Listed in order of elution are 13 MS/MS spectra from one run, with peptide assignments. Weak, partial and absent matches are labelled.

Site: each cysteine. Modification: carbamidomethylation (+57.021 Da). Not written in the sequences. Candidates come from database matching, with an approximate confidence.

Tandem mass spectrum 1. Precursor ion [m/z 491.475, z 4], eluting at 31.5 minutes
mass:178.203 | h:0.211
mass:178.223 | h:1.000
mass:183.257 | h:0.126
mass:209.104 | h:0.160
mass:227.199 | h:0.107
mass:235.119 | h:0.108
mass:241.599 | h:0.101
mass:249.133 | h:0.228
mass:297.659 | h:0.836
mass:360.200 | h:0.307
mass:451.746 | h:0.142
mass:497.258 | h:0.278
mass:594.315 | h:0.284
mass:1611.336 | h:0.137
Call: AHHK(+114.04)YSETDADPHNAR
Confidence in the match: 90%
Fragment matches: 360.200 y3, 497.258 y4, 249.133 y4^2, 594.315 y5, 297.659 y5^2, 209.104 b2, 235.119 internal-PH

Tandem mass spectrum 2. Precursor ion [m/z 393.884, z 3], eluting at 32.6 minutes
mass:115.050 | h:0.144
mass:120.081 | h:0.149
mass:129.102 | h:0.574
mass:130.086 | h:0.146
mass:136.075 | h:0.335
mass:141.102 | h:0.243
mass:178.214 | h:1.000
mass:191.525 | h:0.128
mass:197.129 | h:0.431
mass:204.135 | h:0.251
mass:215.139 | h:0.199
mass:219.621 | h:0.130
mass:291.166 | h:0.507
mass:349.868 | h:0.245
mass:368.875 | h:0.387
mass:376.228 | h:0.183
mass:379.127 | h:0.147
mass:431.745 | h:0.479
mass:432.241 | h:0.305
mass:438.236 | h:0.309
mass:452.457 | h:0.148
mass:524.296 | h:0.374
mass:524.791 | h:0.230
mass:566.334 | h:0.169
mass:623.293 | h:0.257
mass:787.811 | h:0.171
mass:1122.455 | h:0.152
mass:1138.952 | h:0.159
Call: ELEK(+114.04)KFSGK
Confidence in the match: 90%
Other candidates: ELEKK(+114.04)FSGK (prob. 10%)
The fragments leave the site open.
Fragment matches for the leading candidate: 204.135 y2, 291.166 y3, 438.236 y4, 219.621 y4^2, 566.334 y5, 129.102 y1-H2O, 130.086 y1-NH3, 215.139 a2, 120.081 immonium F

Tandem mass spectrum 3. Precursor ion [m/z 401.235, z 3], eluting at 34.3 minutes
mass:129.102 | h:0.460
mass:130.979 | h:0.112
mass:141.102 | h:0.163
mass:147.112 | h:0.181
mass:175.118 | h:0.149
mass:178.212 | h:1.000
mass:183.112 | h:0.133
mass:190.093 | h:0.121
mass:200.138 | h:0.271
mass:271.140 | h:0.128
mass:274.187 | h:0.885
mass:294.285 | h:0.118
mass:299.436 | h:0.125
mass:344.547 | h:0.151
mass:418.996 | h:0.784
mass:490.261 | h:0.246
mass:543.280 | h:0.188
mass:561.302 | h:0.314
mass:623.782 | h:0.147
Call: no peptide assigned

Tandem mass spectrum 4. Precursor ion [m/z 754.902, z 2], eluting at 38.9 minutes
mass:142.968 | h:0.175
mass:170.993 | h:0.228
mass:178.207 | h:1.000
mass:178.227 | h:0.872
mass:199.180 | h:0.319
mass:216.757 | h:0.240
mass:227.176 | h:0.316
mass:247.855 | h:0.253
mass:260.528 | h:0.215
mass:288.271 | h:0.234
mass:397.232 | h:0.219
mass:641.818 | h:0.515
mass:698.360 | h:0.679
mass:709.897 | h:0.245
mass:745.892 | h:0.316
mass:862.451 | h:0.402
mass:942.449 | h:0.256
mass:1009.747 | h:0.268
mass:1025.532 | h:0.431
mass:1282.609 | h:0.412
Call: LLEQYKEESK(+114.04)K
Confidence in the match: 40%
Other candidates: LLEQYK(+114.04)EESKK (prob. 30%); LLEQYKEESKK(+114.04) (prob. 15%)
The fragments leave the site open.
Fragment matches for the leading candidate: 862.451 y6, 1025.532 y7, 1282.609 y9, 641.818 y9^2, 698.360 y10^2, 227.176 b2, 199.180 a2, 745.892 prec-H2O^2

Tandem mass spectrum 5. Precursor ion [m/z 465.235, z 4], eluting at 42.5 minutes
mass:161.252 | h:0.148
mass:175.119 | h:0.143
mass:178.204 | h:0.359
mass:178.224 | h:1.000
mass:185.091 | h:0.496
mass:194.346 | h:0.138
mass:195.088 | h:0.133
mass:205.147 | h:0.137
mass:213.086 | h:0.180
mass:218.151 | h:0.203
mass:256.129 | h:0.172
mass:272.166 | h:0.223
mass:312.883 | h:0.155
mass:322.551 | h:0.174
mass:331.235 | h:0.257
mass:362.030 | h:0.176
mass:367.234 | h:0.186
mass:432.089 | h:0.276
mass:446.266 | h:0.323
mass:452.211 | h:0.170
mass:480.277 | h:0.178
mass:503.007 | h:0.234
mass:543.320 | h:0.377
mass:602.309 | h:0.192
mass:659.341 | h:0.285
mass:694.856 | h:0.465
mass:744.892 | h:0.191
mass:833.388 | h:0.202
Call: DPGTVANK(+114.04)KEEEDLAK
Confidence in the match: 65%
Other candidates: DPGTVANKK(+114.04)EEEDLAK (prob. 35%)
The fragments leave the site open.
Fragment matches for the leading candidate: 218.151 y2, 331.235 y3, 446.266 y4, 833.388 y7, 602.309 y9^2, 659.341 y10^2, 694.856 y11^2, 213.086 b2, 452.211 b5-H2O, 185.091 a2, 256.129 internal-PGT

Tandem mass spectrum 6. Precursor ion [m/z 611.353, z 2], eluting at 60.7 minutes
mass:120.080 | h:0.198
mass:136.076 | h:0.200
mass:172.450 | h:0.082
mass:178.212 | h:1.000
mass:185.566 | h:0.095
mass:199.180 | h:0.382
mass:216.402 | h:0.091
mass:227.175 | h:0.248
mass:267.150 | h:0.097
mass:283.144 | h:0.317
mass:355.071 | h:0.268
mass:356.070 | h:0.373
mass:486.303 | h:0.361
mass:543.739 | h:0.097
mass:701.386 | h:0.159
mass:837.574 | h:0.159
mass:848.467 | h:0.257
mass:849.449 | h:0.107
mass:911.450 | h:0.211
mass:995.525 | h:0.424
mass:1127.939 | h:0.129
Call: ILFFNTPK(+114.04)K
Confidence in the match: 90%
Other candidates: ILFFNTPKK(+114.04) (prob. 10%)
The fragments leave the site open.
Fragment matches for the leading candidate: 486.303 y3, 701.386 y5, 848.467 y6, 995.525 y7, 227.175 b2, 199.180 a2, 120.080 immonium F

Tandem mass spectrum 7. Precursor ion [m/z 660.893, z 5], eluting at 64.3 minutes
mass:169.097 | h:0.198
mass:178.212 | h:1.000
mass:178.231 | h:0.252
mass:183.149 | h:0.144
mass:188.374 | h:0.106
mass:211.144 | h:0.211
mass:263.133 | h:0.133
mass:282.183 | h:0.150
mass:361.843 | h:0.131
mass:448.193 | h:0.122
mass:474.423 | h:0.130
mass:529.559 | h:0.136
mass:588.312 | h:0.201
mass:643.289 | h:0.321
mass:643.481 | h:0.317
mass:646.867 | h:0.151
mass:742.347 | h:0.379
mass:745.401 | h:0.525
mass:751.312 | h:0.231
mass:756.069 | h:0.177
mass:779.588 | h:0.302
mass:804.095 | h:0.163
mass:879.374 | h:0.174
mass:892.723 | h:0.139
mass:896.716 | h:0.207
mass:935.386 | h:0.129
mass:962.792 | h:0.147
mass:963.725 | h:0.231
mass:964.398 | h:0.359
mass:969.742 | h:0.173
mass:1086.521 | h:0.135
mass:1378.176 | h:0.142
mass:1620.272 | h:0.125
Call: unidentified

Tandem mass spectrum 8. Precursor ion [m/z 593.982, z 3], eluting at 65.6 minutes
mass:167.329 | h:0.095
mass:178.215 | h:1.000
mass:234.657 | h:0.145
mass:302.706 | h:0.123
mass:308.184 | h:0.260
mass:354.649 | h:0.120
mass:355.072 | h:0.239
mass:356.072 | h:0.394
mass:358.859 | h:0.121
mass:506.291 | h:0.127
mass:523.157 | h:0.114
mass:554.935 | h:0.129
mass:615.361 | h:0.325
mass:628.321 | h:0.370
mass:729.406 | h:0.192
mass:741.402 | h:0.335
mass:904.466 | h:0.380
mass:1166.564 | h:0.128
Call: RLWGDIYFNPK(+114.04)TR
Confidence in the match: 90%
Fragment matches: 615.361 y4, 308.184 y4^2, 729.406 y5, 628.321 b5, 741.402 b6, 904.466 b7

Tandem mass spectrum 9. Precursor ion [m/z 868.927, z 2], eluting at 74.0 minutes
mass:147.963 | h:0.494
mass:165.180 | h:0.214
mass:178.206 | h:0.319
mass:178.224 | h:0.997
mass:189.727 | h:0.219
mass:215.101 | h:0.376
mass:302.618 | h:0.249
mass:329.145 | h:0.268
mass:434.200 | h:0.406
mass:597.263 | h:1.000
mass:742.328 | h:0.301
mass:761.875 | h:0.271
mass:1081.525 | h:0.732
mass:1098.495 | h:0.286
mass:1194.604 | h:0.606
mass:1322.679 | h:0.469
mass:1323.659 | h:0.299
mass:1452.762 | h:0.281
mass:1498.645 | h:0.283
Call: DVAEQLEK(+114.04)IYGSDR
Confidence in the match: 90%
Fragment matches: 434.200 y4, 597.263 y5, 1081.525 y8, 1194.604 y9, 1322.679 y10, 761.875 y12^2, 215.101 b2, 329.145 internal-AEQ

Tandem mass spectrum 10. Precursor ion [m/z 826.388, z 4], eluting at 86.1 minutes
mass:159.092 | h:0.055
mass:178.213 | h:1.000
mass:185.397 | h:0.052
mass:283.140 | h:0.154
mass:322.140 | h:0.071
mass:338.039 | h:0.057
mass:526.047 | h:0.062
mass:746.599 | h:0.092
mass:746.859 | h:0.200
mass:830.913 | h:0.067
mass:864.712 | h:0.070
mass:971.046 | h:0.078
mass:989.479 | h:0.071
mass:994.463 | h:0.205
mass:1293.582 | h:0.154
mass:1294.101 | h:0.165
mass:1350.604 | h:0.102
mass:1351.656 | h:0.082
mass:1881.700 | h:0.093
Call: no reliable match

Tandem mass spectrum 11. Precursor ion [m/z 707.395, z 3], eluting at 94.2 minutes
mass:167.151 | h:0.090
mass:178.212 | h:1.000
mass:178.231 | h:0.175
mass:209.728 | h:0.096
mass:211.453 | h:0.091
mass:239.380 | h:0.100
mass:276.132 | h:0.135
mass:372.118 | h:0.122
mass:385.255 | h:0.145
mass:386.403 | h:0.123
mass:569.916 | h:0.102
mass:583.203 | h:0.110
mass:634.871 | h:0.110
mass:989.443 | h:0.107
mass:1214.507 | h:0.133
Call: FQNYMVALVNK(+114.04)SLLPLR
Confidence in the match: 60%
Fragment matches: 385.255 y3, 276.132 b2

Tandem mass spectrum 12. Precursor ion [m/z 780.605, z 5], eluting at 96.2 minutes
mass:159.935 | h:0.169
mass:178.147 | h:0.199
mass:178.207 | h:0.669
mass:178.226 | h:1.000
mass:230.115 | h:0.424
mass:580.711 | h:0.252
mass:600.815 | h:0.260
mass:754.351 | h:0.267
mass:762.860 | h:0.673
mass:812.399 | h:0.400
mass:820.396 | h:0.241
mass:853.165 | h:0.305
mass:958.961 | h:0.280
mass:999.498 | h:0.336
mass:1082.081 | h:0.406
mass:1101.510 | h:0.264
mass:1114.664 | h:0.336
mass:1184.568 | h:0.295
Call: KKEPVGDDESVPENVLSFDDLTADALANLK(+114.04)VSQIK
Confidence in the match: 50%
Other candidates: KKEPVGDDESVPENVLSFDDLTADALANLKVSQIK(+114.04) (prob. 10%)
The fragments leave the site open.
Fragment matches for the leading candidate: 1114.664 y9, 1082.081 y19^2, 1184.568 b11, 762.860 b14^2, 812.399 b15^2, 754.351 b14-NH3^2

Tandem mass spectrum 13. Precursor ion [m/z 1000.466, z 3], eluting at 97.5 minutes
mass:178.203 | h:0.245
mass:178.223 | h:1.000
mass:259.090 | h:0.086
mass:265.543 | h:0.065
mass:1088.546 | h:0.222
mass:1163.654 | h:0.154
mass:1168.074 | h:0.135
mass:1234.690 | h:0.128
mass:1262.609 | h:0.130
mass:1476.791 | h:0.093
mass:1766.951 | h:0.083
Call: EEFASTCPDDEEIELAYEQVAK(+114.04)ALK
Confidence in the match: 50%
Other candidates: EEFASTCPDDEEIELAYEQVAKALK(+114.04) (prob. 5%)
The fragments leave the site open.
Fragment matches for the leading candidate: 1163.654 y9, 1234.690 y10, 1476.791 y12, 1168.074 y19^2, 259.090 b2

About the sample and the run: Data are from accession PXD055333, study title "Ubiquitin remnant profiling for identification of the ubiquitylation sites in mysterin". In terms of species, the sample is from Homo sapiens. For digestion, trypsin was used. MS2 spectra: HCD, acquired on Orbitrap Fusion Lumos.